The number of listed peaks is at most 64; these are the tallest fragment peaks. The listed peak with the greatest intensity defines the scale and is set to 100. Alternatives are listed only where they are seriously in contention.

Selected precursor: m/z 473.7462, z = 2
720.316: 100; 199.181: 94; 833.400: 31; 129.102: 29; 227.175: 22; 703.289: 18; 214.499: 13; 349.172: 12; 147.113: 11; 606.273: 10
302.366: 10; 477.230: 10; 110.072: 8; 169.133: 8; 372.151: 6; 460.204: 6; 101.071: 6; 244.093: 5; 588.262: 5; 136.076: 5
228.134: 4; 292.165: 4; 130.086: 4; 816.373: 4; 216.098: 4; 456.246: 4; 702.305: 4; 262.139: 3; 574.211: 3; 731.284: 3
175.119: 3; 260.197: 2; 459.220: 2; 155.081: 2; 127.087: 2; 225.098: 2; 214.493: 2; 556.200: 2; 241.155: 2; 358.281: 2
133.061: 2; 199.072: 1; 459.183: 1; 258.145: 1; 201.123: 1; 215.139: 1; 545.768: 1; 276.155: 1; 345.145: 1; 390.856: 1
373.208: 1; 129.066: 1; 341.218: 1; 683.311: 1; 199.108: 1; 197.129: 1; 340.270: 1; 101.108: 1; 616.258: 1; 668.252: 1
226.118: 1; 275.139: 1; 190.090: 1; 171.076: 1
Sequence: LLNEQSDK, 0.99
Modified residues: none
Formula: C39H67N11O16
Theoretical neutral mass: 945.4767 Da
Precursor error: +1.2 ppm
Protein match: Lipopolysaccharide assembly protein B (lapB, A0AAN5PF31)
Organism: Legionella pneumophila
Precursor neutral mass: 945.478 Da
Order not shown by the fragments: none
Ion assignments: 720.316 [y6] | 199.181 [a2] | 833.400 [y7] | 129.102 [y1-H2O] | 227.175 [b2] | 703.289 [y6-NH3] | 349.172 [y3] | 147.113 [y1] | 606.273 [y5] | 477.230 [y4] | 372.151 [NEQ internal] | 460.204 [y4-NH3] | 101.071 [Q immonium] | 244.093 [NE internal] | 588.262 [y5-H2O] | 228.134 [LN internal] | 130.086 [y1-NH3] | 816.373 [y7-NH3] | 216.098 [QS internal] | 702.305 [y6-H2O] | 262.139 [y2] | 459.220 [y4-H2O] | 459.183 [NEQS internal] | 341.218 [b3] | 101.108 [K immonium]

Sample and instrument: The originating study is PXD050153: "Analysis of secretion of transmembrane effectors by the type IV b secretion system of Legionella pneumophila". The biological source of the sample is Legionella pneumophila. The sample was digested using trypsin. Instrument: Q Exactive, HCD.